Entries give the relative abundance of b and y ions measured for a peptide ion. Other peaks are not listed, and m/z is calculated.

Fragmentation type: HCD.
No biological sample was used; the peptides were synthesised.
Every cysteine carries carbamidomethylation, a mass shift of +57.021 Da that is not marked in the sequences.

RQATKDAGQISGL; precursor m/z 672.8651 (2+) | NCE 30
(132.102 9.6) [y1]
(189.123 10.6) [y2]
(276.155 24.5) [y3]
(285.167 10.6) [b2]
(356.204 19.2) [b3]
(386.209 10.6) [b7++]
(389.239 14.9) [y4]
(457.252 28.7) [b4]
(478.749 44.7) [b9++]
(495.267 6.4) [y10++]
(535.291 100.0) [b10++]
(578.807 59.6) [b11++]
(585.347 22.3) [b5]
(607.318 37.2) [b12++]
(645.357 8.5) [y7]
(700.374 37.2) [b6]
(771.411 18.1) [b7]
(828.432 16.0) [b8]
(956.491 42.6) [b9]
(1069.575 19.2) [b10]

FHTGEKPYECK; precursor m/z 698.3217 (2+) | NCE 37
(147.113 7.0) [y1]
(285.135 100.0) [b2]
(307.143 34.0) [y2]
(386.182 11.0) [b3]
(436.186 7.0) [y3]
(545.254 1.0) [b9++]
(556.258 1.0) [y9++]
(572.246 4.0) [b5]
(599.249 6.0) [y4]
(624.788 5.0) [y10++]
(696.302 50.0) [y5]
(700.341 2.0) [b6]
(824.397 8.0) [y6]
(953.440 2.0) [y7]
(1010.461 9.0) [y8]
(1089.500 1.0) [b9]
(1111.509 16.0) [y9]

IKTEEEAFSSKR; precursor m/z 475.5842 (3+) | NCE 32
(175.119 28.0) [y1]
(195.627 2.0) [y3++]
(239.143 14.0) [y4++]
(242.186 21.0) [b2]
(303.214 7.0) [y2]
(312.677 22.0) [y5++]
(343.234 3.0) [b3]
(348.195 14.0) [y6++]
(365.685 3.0) [b6++]
(390.246 29.0) [y3]
(401.203 1.0) [b7++]
(412.717 5.0) [y7++]
(477.278 100.0) [y4]
(541.759 15.0) [y9++]
(592.283 88.0) [y10++]
(601.319 4.0) [b5]
(624.346 65.0) [y5]
(656.331 53.0) [y11++]
(695.383 41.0) [y6]
(730.362 7.0) [b6]
(801.399 11.0) [b7]
(824.426 26.0) [y7]
(953.469 33.0) [y8]
(1082.511 7.0) [y9]
(1183.559 6.0) [y10]

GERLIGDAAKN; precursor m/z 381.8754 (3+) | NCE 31
(131.081 2.0) [y2++]
(133.061 7.0) [y1]
(172.090 7.0) [b3++]
(187.071 15.0) [b2]
(202.119 5.0) [y4++]
(228.632 2.0) [b4++]
(259.632 4.0) [y5++]
(261.156 58.0) [y2]
(332.193 43.0) [y3]
(343.172 100.0) [b3]
(403.230 40.0) [y4]
(456.257 95.0) [b4]
(479.277 2.0) [y9++]
(518.257 15.0) [y5]
(569.341 20.0) [b5]
(575.278 42.0) [y6]
(626.362 16.0) [b6]
(741.389 20.0) [b7]
(812.426 1.0) [b8]